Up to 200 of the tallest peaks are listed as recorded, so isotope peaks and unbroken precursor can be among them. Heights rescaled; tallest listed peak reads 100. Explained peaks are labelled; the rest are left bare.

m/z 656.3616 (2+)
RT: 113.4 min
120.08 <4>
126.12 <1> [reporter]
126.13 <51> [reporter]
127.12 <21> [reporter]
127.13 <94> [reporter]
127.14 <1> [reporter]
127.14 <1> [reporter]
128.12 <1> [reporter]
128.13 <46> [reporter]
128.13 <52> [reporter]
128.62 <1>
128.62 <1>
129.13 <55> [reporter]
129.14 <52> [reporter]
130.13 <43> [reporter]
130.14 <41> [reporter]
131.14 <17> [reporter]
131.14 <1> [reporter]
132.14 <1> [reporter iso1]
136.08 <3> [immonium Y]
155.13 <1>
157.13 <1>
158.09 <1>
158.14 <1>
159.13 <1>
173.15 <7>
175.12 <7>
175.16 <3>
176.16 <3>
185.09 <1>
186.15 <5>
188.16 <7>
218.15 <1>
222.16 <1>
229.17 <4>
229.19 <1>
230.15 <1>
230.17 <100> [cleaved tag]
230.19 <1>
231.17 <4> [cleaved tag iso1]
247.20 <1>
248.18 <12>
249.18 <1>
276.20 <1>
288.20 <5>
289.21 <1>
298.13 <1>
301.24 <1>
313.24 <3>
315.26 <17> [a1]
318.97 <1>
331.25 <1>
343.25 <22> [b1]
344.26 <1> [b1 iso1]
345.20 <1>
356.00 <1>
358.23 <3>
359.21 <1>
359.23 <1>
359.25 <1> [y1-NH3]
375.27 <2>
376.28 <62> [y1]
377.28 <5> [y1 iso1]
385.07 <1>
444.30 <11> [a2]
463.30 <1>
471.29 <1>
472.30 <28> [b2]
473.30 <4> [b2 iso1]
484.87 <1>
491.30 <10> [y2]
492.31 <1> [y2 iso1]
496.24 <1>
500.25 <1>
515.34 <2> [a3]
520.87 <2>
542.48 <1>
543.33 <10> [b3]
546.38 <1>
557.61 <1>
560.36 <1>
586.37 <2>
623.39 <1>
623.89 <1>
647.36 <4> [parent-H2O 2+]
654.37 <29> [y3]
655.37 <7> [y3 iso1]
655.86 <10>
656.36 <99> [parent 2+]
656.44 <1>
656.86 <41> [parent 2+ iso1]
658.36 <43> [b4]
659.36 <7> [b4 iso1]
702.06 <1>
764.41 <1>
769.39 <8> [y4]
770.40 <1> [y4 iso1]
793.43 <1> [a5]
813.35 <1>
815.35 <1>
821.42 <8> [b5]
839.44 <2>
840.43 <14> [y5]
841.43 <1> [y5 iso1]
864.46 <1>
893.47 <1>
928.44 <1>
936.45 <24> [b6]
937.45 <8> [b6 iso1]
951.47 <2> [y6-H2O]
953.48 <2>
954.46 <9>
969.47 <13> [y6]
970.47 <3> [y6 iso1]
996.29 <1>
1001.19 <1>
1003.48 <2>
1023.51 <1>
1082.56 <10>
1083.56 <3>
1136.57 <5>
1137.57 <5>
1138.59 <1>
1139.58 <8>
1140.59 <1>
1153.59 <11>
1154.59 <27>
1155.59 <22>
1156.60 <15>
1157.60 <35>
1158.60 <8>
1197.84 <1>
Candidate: [TMT6plex]-LEADYDK[TMT6plex]
Conf.: 0.99
Competing matches: none
Molecular formula: C53[13C]8H96N10[15N]2O19
Calculated mass: 1310.7124 Da
Error: -2.8 ppm
Share of listed intensity explained: 79%
Bonds covered: 6 of 6
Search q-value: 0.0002
Protein match: Regulator of nonsense transcripts 1 (UPF1, Q92900)
Species: Homo sapiens
Neutral mass: 1310.709 Da

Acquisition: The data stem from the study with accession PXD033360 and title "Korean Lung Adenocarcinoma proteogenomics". Material from Homo sapiens was analysed. Conditions of this sample: material: lung tissue; clinical group: never-smoker lung adenocarcinoma without EGFR or ALK alteration; extract: tryptic peptides, high-pH reversed-phase fraction, global proteome; fraction: 4. Digestion enzyme: trypsin. MS2 spectra: HCD, acquired on Q Exactive.